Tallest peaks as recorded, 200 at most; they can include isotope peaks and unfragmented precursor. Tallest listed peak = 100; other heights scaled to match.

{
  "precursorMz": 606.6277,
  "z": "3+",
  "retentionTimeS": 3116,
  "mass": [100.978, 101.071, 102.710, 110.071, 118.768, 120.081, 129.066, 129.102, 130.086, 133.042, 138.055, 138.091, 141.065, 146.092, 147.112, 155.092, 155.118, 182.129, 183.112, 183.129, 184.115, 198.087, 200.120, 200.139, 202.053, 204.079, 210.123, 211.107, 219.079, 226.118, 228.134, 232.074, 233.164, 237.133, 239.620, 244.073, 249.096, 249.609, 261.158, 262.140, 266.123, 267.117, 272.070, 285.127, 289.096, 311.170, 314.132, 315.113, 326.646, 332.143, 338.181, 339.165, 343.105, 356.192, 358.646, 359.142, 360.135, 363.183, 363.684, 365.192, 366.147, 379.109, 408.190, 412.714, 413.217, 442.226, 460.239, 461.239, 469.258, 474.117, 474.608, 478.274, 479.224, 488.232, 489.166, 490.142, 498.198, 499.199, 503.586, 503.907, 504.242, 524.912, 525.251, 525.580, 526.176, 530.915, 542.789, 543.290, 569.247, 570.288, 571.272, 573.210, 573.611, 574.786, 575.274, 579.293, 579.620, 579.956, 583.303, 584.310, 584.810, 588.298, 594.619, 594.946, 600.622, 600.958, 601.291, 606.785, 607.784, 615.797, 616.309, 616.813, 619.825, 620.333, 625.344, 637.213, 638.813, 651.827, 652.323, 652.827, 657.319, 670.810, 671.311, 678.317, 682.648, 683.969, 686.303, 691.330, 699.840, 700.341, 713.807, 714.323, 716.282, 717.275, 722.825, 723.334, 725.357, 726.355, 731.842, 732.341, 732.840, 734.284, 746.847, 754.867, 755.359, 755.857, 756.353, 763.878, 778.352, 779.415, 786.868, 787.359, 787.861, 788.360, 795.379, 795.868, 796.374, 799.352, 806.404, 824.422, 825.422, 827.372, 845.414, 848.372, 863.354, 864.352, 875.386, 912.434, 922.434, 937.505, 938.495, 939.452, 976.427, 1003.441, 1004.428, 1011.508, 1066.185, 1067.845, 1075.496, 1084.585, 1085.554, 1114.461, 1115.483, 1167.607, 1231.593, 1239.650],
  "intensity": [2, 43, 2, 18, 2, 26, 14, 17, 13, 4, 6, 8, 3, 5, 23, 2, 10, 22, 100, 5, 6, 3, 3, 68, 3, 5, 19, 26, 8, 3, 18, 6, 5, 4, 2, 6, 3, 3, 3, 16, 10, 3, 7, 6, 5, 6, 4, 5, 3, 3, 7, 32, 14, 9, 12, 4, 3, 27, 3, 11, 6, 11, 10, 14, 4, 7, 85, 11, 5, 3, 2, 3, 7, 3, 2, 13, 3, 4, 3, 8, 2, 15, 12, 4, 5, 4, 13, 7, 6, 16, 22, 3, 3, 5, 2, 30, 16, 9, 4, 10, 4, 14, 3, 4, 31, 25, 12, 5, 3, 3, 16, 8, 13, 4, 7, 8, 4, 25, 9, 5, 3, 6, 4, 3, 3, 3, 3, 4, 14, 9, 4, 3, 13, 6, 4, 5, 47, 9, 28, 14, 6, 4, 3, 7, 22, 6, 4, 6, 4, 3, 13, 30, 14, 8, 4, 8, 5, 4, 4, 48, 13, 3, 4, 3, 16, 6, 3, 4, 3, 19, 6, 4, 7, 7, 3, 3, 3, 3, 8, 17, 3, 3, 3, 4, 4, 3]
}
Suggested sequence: QVQC(+57.02)AM(+15.99)FIVHQPTDK
Est. probability: 0.99
Close rivals: n/a
PTMs: carbamidomethylation on C4 and oxidation on M6
Molecular formula: C78H124N22O24S2
Theoretical neutral mass: 1816.8600 Da
Error: +0.7 ppm
Intensity explained: 67%
From protein: Ribulose bisphosphate carboxylase small subunit, chloroplastic (RBCS, A0A176WD83)
Location: 168-182
Organism: Marchantia polymorpha
Neutral mass: 1816.861 Da
Order not fixed by the main ion series: none
Explained peaks: 460.239 -> y(4), 200.139 -> a(2), 824.422 -> y(7), 725.357 -> y(6), 101.071 -> a(1), 339.165 -> b(3)-NH3, 600.622 -> prec-H2O 3+, 787.359 -> y(13)-NH3 2+, 731.842 -> y(12) 2+, 363.183 -> y(3), 120.081 -> immonium F, 211.107 -> b(2)-NH3, 600.958 -> prec-H2O 3+ isotope, 651.827 -> y(11) 2+, 147.112 -> y(1), 571.272 -> y(5)-NH3, 937.505 -> y(8), 210.123 -> b(2)-H2O, 228.134 -> b(2), 110.071 -> immonium H, 129.102 -> y(1)-H2O, 1084.585 -> y(9), 570.288 -> y(5)-H2O, 262.140 -> y(2), 863.354 -> b(7)-H2O, 616.309 -> y(10) 2+, 787.861 -> y(13)-NH3 2+ isotope, 588.298 -> y(5), 699.840 -> y(12)-CH4SO 2+, 412.714 -> y(7) 2+, 732.341 -> y(12) 2+ isotope, 716.282 -> b(6)-H2O, 130.086 -> y(1)-NH3, 825.422 -> y(7) isotope, 542.789 -> y(9) 2+, 786.868 -> y(13)-H2O 2+, 619.825 -> y(11)-CH4SO 2+, 601.291 -> prec-H2O 3+ 2nd isotope, 379.109 -> internal-C(+57.02)AM(+15.99), 365.192 -> internal-VHQ, 461.239 -> y(4) isotope, 266.123 -> internal-HQ, 584.310 -> y(10)-CH4SO 2+, 700.341 -> y(12)-CH4SO 2+ isotope, 652.323 -> y(11) 2+ isotope, 726.355 -> y(6) isotope, 356.192 -> b(3), 1075.496 -> b(9)-H2O, 616.813 -> y(10) 2+ isotope, 219.079 -> internal-AM(+15.99), 788.360 -> y(13)-NH3 2+ 2nd isotope, 795.868 -> y(13) 2+, 338.181 -> b(3)-H2O, 543.290 -> y(9) 2+ isotope, 442.226 -> y(4)-H2O, 976.427 -> b(8)-H2O, 569.247 -> b(5)-H2O, 670.810 -> b(11)-H2O 2+, 366.147 -> internal-AM(+15.99)F, 232.074 -> internal-C(+57.02)A, 717.275 -> b(6)-NH3, 732.840 -> y(12) 2+ 2nd isotope, 763.878 -> y(13)-CH4SO 2+, 864.352 -> b(7)-H2O isotope, 723.334 -> y(12)-NH3 2+, 289.096 -> internal-QC(+57.02), 526.176 -> internal-C(+57.02)AM(+15.99)F, 233.164 -> internal-FI-CO, 469.258 -> y(8) 2+, 796.374 -> y(13) 2+ isotope, 204.079 -> internal-C(+57.02)A-CO, 652.827 -> y(11) 2+ 2nd isotope, 845.414 -> y(14) 2+, 671.311 -> b(11)-H2O 2+ isotope, 413.217 -> y(7) 2+ isotope, 314.132 -> internal-PTD, 584.810 -> y(10)-CH4SO 2+ isotope, 806.404 -> y(7)-H2O, 499.199 -> b(4)-NH3, 237.133 -> internal-VH, 734.284 -> b(6), 133.042 -> immonium C(cam), 530.915 -> y(13) 3+, 1167.607 -> y(10)-CH4SO, 478.274 -> internal-IVHQ, 827.372 -> b(14)-H2O 2+, 360.135 -> internal-QC(+57.02)A, 226.118 -> internal-QP, 488.232 -> y(12) 3+, 615.797 -> b(10) 2+, 261.158 -> internal-FI

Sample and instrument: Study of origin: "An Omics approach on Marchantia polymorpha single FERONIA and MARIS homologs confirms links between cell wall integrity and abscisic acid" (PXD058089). The sample was taken from Marchantia polymorpha. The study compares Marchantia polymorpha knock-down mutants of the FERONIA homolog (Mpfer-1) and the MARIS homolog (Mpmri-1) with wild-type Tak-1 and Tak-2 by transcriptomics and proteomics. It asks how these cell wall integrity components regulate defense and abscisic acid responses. The digestion used trypsin. Acquisition details: instrument Q Exactive Plus, fragmentation HCD.